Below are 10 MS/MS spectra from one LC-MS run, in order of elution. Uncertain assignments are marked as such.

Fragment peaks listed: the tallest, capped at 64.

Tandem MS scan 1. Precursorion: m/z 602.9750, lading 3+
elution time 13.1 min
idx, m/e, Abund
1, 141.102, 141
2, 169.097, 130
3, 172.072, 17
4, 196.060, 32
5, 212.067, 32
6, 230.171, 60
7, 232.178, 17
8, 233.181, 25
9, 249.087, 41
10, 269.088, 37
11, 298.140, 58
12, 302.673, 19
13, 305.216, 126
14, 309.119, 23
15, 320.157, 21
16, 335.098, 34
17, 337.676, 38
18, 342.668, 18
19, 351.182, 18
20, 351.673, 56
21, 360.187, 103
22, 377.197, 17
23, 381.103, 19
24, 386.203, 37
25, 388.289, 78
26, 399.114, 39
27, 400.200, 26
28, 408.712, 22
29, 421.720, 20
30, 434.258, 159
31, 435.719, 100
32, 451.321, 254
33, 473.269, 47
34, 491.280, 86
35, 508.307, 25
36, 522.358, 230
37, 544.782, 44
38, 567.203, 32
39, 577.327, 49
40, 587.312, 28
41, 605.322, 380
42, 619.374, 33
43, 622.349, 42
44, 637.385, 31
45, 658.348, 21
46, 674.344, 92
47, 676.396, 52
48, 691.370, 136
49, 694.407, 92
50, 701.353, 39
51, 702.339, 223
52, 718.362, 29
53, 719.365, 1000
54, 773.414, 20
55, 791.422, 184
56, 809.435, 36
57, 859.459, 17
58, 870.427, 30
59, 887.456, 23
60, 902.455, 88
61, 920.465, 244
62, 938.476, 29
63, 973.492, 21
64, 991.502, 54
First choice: [TMTpro]-EGNNPAEN[Ammonia-loss]GDAK[TMTpro] - 75%; or something else - 25%
Measured neutral mass: 1805.903 Da
Peak annotations: y1 at 451.32, y2 at 522.36, y3 at 637.39, y4 at 694.41, y5 at 791.42, y6 at 920.47, y7 at 991.50, y8^2 at 544.78, b1 at 434.26, b2 at 491.28, b3 at 605.32, b4 at 719.37, b6 at 887.46, y3-H2O at 619.37, y4-H2O at 676.40, y5-H2O at 773.41, y6-H2O at 902.46, y7-H2O at 973.49, b2-H2O at 473.27, b3-H2O at 587.31, b4-H2O at 701.35, b4-NH3 at 702.34, b6-NH3 at 870.43, a3 at 577.33, a4 at 691.37, a6 at 859.46, int PA-CO at 141.10, int PA at 169.10, int GN at 172.07, int PAE at 298.14, int EN[Ammonia-loss]GD at 399.11, int PAEN[Ammonia-loss]GD at 567.20, tag ion at 305.22

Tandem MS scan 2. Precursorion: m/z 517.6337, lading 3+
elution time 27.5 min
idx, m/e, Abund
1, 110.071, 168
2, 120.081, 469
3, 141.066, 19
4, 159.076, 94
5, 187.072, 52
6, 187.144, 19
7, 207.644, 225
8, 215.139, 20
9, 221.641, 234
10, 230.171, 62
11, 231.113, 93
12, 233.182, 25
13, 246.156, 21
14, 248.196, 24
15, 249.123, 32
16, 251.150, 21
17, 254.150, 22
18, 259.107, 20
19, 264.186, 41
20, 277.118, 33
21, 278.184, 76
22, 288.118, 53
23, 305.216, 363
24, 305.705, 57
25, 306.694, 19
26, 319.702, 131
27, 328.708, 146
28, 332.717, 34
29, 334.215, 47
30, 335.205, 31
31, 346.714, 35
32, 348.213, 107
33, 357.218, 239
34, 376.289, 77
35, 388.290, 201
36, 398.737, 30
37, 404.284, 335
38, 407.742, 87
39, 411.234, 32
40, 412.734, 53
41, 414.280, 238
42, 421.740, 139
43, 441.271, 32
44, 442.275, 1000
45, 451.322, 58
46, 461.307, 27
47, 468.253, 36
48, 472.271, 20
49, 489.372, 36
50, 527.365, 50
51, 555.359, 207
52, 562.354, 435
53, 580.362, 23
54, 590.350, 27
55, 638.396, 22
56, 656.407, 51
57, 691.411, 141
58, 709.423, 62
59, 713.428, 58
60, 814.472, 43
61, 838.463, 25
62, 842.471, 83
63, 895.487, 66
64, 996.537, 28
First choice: [TMTpro]-HLTGEFE[Dehydrated]K[TMTpro] - 90%
Calculated monoisotopic mass: 1549.8750 Da; Measured neutral mass: 1549.879 Da
Peak annotations: y1 at 451.32, y2 at 562.35, y3 at 709.42, y4 at 838.46, y5 at 895.49, y6 at 996.54, b1 at 442.28, b1^2 at 221.64, b2 at 555.36, b2^2 at 278.18, b3 at 656.41, b3^2 at 328.71, b4 at 713.43, b4^2 at 357.22, b5 at 842.47, b5^2 at 421.74, y3-H2O at 691.41, b3-H2O at 638.40, b3-H2O^2 at 319.70, b4-H2O^2 at 348.21, b5-H2O^2 at 412.73, a1 at 414.28, a2 at 527.37, a5 at 814.47, int TG-H2O at 141.07, int TG at 159.08, int GE at 187.07, int LT-CO at 187.14, int LT at 215.14, int FE[Dehydrated]-CO at 231.11, int EF-CO at 249.12, int FE[Dehydrated] at 259.11, int EF at 277.12, int TGE at 288.12, immonium H at 110.07, immonium F at 120.08, tag ion at 305.22

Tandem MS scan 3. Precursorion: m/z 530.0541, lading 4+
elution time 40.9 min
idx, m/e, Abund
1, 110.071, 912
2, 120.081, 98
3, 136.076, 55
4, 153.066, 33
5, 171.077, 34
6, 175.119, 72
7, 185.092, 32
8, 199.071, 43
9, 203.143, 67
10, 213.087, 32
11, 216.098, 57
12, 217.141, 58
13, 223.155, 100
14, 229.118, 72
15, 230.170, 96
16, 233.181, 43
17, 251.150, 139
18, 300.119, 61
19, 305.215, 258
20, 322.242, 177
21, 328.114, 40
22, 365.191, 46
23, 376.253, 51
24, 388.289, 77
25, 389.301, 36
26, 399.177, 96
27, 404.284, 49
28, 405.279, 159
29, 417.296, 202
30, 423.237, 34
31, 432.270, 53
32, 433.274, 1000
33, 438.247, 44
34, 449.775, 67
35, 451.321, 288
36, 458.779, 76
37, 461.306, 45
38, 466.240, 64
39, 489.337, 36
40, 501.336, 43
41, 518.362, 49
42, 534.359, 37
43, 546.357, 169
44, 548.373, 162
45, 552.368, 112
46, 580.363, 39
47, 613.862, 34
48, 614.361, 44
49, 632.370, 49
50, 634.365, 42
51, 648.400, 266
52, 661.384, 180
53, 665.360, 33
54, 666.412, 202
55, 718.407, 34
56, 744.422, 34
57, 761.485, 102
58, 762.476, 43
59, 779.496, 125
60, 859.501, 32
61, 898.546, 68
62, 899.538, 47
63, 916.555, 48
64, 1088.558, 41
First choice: [TMTpro]-QLDTET[Dehydrated]NLHLNTK[TMTpro] - 70%; or [TMTpro]-QLDT[Dehydrated]ETNLHLNTK[TMTpro] - 15%; or [TMTpro]-QLDTE[Dehydrated]TNLHLNTK[TMTpro] - 5%
The doubt is over which residue is modified.
Measured neutral mass: 2116.187 Da
Peak annotations for the leading candidate: y1 at 451.32, y2 at 552.37, y3 at 666.41, y4 at 779.50, y5 at 916.56, y5^2 at 458.78, y8^2 at 613.86, b1 at 433.27, b2 at 546.36, b3 at 661.38, b7 at 1088.56, y2-H2O at 534.36, y3-H2O at 648.40, y4-H2O at 761.49, y4-NH3 at 762.48, y5-H2O at 898.55, y5-H2O^2 at 449.78, b4-H2O at 744.42, a1 at 405.28, a2 at 518.36, int ET[Dehydrated]-CO at 185.09, int ET[Dehydrated] at 213.09, int NT at 216.10, int LH-CO at 223.16, int LD at 229.12, int LH at 251.15, int NLH at 365.19, int HLNT at 466.24, immonium H at 110.07, tag ion at 305.22, y8^2 iso1 at 614.36

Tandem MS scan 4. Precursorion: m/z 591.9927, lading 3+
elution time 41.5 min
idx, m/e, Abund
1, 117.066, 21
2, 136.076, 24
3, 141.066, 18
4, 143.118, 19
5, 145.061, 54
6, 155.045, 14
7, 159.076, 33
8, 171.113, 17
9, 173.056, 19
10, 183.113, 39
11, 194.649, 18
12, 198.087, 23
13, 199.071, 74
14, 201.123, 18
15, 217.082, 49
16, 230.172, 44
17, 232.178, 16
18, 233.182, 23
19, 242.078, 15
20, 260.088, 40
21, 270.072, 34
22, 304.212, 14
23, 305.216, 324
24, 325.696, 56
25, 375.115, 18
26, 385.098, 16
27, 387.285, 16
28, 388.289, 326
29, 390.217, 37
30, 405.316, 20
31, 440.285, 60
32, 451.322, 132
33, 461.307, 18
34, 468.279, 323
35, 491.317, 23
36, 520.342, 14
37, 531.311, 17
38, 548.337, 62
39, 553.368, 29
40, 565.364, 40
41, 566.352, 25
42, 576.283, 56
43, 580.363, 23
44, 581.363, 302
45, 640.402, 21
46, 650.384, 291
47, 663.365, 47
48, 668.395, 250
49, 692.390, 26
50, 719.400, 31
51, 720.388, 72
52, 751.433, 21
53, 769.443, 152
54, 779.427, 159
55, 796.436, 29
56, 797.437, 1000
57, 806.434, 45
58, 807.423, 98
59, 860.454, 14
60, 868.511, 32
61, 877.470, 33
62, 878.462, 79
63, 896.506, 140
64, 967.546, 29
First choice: [TMTpro]-YLSEVASGDN[Ammonia-loss]K[TMTpro] - 70%; or something else - 30%
Measured neutral mass: 1772.956 Da
Peak annotations: y1 at 451.32, y2 at 548.34, y3 at 663.37, y4 at 720.39, y5 at 807.42, y6 at 878.46, b1 at 468.28, b2 at 581.36, b3 at 668.40, b4 at 797.44, b5 at 896.51, b6 at 967.55, y2-NH3 at 531.31, y6-H2O at 860.45, b3-H2O at 650.38, b4-H2O at 779.43, a1 at 440.29, a2 at 553.37, a3 at 640.40, a4 at 769.44, a5 at 868.51, int SG-CO at 117.07, int AS-H2O at 141.07, int VA-CO at 143.12, int SG at 145.06, int AS at 159.08, int VA at 171.11, int GD at 173.06, int LS-H2O at 183.11, int SE-H2O at 199.07, int LS at 201.12, int SE at 217.08, int SGD-H2O at 242.08, int SGD at 260.09, int GDN[Ammonia-loss] at 270.07, immonium Y at 136.08, tag ion at 305.22

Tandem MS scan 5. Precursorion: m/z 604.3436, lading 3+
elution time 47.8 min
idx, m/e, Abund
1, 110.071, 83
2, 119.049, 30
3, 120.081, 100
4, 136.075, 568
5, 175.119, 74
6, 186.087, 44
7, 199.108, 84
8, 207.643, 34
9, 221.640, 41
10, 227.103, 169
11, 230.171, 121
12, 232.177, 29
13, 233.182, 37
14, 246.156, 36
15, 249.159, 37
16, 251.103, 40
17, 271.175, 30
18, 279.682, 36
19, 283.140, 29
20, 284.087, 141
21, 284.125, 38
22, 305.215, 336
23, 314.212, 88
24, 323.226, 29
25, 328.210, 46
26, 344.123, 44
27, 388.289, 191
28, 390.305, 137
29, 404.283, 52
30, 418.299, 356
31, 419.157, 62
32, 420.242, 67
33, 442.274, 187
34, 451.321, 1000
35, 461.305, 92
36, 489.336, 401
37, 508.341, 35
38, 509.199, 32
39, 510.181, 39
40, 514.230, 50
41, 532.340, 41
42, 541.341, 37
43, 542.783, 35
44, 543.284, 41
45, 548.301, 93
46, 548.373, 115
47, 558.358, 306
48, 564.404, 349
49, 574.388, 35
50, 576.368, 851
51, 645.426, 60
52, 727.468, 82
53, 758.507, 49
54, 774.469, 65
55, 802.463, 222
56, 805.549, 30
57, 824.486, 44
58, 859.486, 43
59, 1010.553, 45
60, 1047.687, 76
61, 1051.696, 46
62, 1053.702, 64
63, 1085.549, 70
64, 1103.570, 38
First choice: not identified
Measured neutral mass: 1810.009 Da

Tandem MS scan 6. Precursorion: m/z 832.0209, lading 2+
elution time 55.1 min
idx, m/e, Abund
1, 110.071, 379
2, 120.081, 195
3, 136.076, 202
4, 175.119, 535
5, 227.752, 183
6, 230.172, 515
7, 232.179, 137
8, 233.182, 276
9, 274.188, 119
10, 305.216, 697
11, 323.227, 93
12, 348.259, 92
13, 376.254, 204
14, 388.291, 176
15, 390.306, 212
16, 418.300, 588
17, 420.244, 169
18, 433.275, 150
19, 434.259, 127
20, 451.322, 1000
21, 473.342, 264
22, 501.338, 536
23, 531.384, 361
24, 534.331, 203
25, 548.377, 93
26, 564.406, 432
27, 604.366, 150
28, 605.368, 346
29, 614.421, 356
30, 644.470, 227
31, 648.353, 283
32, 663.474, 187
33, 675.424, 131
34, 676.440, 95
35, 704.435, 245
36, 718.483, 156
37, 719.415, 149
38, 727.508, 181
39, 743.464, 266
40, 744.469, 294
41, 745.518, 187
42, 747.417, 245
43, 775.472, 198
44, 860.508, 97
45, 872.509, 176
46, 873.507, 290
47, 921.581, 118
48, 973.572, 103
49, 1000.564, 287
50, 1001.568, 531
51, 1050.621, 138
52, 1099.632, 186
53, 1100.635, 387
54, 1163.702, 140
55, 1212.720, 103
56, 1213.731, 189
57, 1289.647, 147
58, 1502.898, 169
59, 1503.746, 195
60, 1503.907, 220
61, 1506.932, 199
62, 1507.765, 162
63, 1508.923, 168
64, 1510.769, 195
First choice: [TMTpro]-PVLEEQVIK[TMTpro] - 99%
Calculated monoisotopic mass: 1662.0213 Da; Measured neutral mass: 1662.027 Da
Peak annotations: y1 at 451.32, y2 at 564.41, y3 at 663.47, b2 at 501.34, b3 at 614.42, b4 at 743.46, b5 at 872.51, b6 at 1000.56, b7 at 1099.63, b8 at 1212.72, a2 at 473.34, tag ion at 305.22

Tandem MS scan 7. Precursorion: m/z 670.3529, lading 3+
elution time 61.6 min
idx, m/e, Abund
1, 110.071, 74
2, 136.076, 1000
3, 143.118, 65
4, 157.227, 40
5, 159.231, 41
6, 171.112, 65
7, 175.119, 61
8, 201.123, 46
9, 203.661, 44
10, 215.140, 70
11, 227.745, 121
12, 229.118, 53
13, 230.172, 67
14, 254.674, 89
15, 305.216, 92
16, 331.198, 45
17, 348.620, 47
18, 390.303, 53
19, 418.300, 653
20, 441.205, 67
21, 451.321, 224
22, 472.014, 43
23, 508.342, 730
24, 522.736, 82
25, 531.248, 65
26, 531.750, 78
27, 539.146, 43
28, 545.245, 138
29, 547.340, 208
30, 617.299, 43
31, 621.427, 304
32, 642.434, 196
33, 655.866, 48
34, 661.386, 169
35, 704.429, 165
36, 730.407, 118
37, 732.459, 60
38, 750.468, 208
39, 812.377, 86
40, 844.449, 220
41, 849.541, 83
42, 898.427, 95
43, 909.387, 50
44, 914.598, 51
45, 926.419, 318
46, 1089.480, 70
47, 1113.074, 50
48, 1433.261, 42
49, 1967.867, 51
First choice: [TMTpro]-LENC[Trioxidation]NYAVELGK[TMTpro] - 80%; or [TMTpro]-IENC[Trioxidation]NYAVELGK[TMTpro] - 10%
Mass alone cannot separate the I and L versions.
Measured neutral mass: 2008.037 Da
Peak annotations for the leading candidate: y1 at 451.32, y2 at 508.34, y2^2 at 254.67, y3 at 621.43, y4 at 750.47, y5 at 849.54, b1 at 418.30, b2 at 547.34, b3 at 661.39, b4 at 812.38, b5 at 926.42, b6 at 1089.48, y4-H2O at 732.46, b5-NH3 at 909.39, a1 at 390.30, a5 at 898.43, int AV-CO at 143.12, int AV at 171.11, int VE-CO at 201.12, int VE at 229.12, immonium Y at 136.08, tag ion at 305.22

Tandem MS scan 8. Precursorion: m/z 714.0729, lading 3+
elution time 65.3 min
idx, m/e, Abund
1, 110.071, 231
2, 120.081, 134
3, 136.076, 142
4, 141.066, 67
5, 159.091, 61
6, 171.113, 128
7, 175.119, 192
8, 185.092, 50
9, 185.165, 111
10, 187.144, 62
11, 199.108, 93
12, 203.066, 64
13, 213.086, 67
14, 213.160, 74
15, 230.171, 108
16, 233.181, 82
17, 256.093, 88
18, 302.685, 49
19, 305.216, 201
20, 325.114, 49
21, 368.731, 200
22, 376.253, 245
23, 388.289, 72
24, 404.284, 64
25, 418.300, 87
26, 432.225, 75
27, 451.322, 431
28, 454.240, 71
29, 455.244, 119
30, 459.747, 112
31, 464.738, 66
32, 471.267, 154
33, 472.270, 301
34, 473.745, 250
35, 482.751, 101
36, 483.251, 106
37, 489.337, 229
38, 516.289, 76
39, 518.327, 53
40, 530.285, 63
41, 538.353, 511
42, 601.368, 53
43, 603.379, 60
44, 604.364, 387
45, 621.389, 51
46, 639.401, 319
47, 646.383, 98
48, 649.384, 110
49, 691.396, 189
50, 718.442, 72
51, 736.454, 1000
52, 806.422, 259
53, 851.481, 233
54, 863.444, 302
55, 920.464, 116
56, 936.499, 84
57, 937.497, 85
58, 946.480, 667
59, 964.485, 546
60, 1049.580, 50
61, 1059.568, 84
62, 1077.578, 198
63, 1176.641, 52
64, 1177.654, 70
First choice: [TMTpro]-ALDSDGTLVLDPTSK[TMTpro] - 99%
Calculated monoisotopic mass: 2139.1920 Da; Measured neutral mass: 2139.197 Da
Peak annotations: y1 at 451.32, y2 at 538.35, y3 at 639.40, y4 at 736.45, y4^2 at 368.73, y5 at 851.48, b1 at 376.25, b2 at 489.34, b3 at 604.36, b4 at 691.40, b5 at 806.42, b6 at 863.44, b7 at 964.49, b8 at 1077.58, b9 at 1176.64, y3-H2O at 621.39, y4-H2O at 718.44, b7-H2O at 946.48, b8-H2O at 1059.57, a7 at 936.50, a8 at 1049.58, int PT-CO at 171.11, int DP-CO at 185.09, int LV-CO at 185.17, int PT at 199.11, int DS at 203.07, int DP at 213.09, int LV at 213.16, tag ion at 305.22, a7 iso1 at 937.50, b9 iso1 at 1177.65

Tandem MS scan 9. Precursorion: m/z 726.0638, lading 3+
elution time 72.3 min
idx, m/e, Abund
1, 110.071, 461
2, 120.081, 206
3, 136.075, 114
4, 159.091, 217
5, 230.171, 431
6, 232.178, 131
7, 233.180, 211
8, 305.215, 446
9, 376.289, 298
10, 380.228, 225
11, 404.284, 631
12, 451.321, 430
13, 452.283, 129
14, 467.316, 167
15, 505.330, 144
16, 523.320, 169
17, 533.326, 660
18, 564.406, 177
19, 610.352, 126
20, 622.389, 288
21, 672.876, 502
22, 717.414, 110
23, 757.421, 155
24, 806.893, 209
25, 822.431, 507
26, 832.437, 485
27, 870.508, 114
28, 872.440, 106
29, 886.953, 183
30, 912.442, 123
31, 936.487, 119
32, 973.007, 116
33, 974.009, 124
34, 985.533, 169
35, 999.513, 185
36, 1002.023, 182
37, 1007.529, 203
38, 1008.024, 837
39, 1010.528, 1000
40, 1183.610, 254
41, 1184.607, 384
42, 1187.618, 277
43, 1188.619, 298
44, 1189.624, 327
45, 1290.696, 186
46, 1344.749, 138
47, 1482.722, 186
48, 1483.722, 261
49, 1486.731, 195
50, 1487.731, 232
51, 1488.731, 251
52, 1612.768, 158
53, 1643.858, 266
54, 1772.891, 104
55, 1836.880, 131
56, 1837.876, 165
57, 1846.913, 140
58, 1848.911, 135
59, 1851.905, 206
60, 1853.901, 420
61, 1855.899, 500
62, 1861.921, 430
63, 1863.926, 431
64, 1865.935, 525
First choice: [TMTpro]-VEPSDNGPLFTELK[TMTpro] with a sodium ion in place of a proton (+21.982 Da); the site is not settled - 40%; or something else - 60%
Measured neutral mass: 2175.170 Da
Peak annotations: y1 at 451.32, y2 at 564.41, y9 at 1344.75, y9^2 at 672.88, y12 at 1643.86, y12^2 at 822.43, y13 at 1772.89, y13^2 at 886.95, b1 at 404.28, b2 at 533.33, b4 at 717.41, b5 at 832.44, b12 at 1612.77, a1 at 376.29, a2 at 505.33, immonium F at 120.08, tag ion at 305.22

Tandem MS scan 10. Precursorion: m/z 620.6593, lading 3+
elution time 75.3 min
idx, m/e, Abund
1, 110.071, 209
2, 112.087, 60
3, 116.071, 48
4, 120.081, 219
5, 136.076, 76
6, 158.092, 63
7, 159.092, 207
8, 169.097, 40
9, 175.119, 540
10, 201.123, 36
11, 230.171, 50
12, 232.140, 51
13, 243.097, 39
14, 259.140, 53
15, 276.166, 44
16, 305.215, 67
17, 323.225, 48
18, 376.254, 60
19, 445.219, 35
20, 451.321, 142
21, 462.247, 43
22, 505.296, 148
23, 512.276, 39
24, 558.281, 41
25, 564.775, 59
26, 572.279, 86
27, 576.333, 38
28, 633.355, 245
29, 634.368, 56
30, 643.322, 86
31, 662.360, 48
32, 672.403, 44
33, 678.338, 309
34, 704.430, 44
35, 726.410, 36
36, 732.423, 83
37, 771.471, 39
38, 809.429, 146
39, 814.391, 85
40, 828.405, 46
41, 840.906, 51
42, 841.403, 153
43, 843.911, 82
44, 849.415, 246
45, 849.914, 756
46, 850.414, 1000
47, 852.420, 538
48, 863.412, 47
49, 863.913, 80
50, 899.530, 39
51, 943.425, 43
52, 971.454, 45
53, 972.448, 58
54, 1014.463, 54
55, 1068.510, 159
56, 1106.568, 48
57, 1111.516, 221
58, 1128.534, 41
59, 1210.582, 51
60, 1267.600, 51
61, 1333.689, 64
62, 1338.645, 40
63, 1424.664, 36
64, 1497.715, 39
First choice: [TMTpro]-AEAGVPAEFSIWTR, carrying a sodium ion in place of a proton (+21.982 Da) at an undetermined site - 90%
Measured neutral mass: 1858.956 Da
Peak annotations: y1 at 175.12, y2 at 276.17, y3 at 462.25, y5 at 662.36, y6 at 809.43, y9 at 1128.53, y9^2 at 564.78, y12^2 at 678.34, b1 at 376.25, b2 at 505.30, b3 at 576.33, b4 at 633.36, b5 at 732.42, y1-NH3 at 158.09, y2-NH3 at 259.14, y3-NH3 at 445.22, y7-NH3 at 943.43, y8-NH3 at 1014.46, y9-NH3 at 1111.52, y10-NH3 at 1210.58, y11-NH3 at 1267.60, y12-NH3 at 1338.65, a5 at 704.43, immonium R-NH3 at 112.09, immonium F at 120.08, immonium W at 159.09, tag ion at 305.22

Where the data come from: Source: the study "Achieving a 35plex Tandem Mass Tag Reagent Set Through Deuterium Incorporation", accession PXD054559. This one is from Homo sapiens. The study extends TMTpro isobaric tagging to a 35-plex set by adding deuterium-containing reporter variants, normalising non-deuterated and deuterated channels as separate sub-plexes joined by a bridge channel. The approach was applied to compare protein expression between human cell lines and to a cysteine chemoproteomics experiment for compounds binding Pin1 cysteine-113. Conditions of this sample: material: cells. Cleaved with trypsin. Fragment ions were generated by HCD.